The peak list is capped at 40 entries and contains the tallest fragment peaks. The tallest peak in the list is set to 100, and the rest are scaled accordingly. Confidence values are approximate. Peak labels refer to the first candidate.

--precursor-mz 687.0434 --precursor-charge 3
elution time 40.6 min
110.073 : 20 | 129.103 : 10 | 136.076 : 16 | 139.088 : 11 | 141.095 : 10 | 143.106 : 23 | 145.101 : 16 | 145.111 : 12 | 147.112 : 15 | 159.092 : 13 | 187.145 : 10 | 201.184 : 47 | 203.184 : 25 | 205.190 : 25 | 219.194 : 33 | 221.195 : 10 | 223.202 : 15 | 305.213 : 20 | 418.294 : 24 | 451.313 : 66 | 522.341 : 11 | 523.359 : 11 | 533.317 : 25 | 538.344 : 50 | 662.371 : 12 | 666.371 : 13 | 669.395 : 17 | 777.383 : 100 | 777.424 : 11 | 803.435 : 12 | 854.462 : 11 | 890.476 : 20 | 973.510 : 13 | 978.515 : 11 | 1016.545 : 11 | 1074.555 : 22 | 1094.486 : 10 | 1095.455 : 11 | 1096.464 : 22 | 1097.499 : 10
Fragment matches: 777.38 b(4)+, 451.31 y(1)+, 538.34 y(2)+, 533.32 b(2)+, 418.29 b(1)+, 1074.56 b(7)-H2O+, 890.48 b(5)+, 669.40 y(3)+, 973.51 b(6)-H2O+, 662.37 b(3)+, 854.46 y(5)+
Rank 1: (itraq8)-LDEDLTTLGQMSK(itraq8)
Chance of being right: 0.99
Modifications: an iTRAQ 8-plex tag on the N-terminus and an iTRAQ 8-plex tag on K13
Chemical formula: C74[13C]14H151N21[15N]2O30S
Mass error: -2.2 ppm
Share of listed intensity explained: 44%
Backbone bonds with an ion: 9 of 12
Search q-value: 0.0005
Protein: DH domain-containing protein (ARHGEF17, A0ABI7YG81)
Organism: Felis catus
Precursor neutral mass: 2058.108 Da
Residues the ladder does not order: T6-L8, G9-Q10

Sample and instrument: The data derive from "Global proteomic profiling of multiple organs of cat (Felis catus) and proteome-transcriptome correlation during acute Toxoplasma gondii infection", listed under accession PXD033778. Organism(s): Felis catus. Conditions of this sample: time: 7 days post-infection. The sample was digested using trypsin. Which instrument? TripleTOF 5600.